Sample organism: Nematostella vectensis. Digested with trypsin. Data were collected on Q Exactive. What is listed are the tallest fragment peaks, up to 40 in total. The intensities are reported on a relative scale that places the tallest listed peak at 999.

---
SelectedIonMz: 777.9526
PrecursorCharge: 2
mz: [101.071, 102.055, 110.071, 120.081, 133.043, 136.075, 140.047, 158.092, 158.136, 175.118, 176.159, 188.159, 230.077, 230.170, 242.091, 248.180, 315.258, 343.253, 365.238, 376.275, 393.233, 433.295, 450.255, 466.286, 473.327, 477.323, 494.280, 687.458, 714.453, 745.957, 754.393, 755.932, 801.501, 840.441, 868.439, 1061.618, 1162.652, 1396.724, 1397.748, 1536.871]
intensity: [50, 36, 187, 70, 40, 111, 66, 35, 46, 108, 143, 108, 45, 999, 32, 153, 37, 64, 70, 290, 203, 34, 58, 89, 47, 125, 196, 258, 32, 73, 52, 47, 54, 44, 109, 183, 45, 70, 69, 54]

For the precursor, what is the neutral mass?
1553.891 Da, which is the difference m/z − 1.00728 multiplied by 2.

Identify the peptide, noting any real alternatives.
[TMT6plex]-YTPYNPLTK[TMT6plex]
P(correct): 0.99

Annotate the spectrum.
376.28,y1
477.32,y2
687.46,y4
801.50,y5
1061.62,y7
393.23,b1
494.28,b2
754.39,b4
868.44,b5
365.24,a1
466.29,a2
840.44,a5
136.08,imm(Y)
230.17,cleaved tag

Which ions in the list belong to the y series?
y1, y2, y4, y5 and y7.

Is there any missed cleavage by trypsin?
No, none.

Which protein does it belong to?
Galaxin-like repeats domain-containing protein (NEMVEDRAFT_v1g153189, A8DV00), residues 5 to 13; the same sequence is also encoded elsewhere (other genes: 2).

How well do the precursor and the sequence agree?
We calculate m/z 777.9502, so the error is +3.0 ppm.